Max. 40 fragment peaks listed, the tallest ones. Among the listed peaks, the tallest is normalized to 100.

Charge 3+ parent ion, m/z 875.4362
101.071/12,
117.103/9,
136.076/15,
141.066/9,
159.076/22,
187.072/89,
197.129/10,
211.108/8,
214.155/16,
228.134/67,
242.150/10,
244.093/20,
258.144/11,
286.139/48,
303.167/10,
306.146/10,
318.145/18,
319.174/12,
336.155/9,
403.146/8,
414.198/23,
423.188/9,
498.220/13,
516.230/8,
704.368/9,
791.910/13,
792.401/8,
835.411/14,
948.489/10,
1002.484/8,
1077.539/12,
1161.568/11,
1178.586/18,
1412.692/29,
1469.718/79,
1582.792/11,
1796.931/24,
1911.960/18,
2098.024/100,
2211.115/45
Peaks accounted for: 101.071 = immonium Q, 159.076 = a(2), 187.072 = b(2), 214.155 = internal-QI-CO, 228.134 = internal-VQ, 242.150 = internal-QI, 258.144 = a(3), 286.139 = b(3), 319.174 = y(3), 403.146 = internal-GEDT, 414.198 = b(4), 704.368 = y(7), 791.910 = y(15)++, 835.411 = y(8), 948.489 = y(9), 1077.539 = y(10), 1161.568 = y(11)-NH3, 1178.586 = y(11), 1412.692 = y(13), 1469.718 = y(14), 1582.792 = y(15), 1796.931 = y(17), 1911.960 = y(18), 2098.024 = y(20), 2211.115 = y(21)
Peptide call: GEVQIGEDTIIGPHTEIMNSAIGSR
Est. probability: 0.99
Other candidates: none
Modifications: none
Calculated monoisotopic mass: 2623.2912 Da
Bonds covered: 15 of 24
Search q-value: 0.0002
Protein: Bifunctional protein GlmU (glmU, P14192)
Position in protein: 283-307
Taxon: Bacillus subtilis
Neutral mass: 2623.287 Da
Order not fixed by the main ion series: G1-E2, G6-E7, T9-I10, P13-H14, N19-I22, G23-R25

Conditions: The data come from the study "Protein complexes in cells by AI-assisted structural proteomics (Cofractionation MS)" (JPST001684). The sample was sourced from Bacillus subtilis subsp. subtilis str. 168. Digestion was done with trypsin. Instrument used: Q Exactive.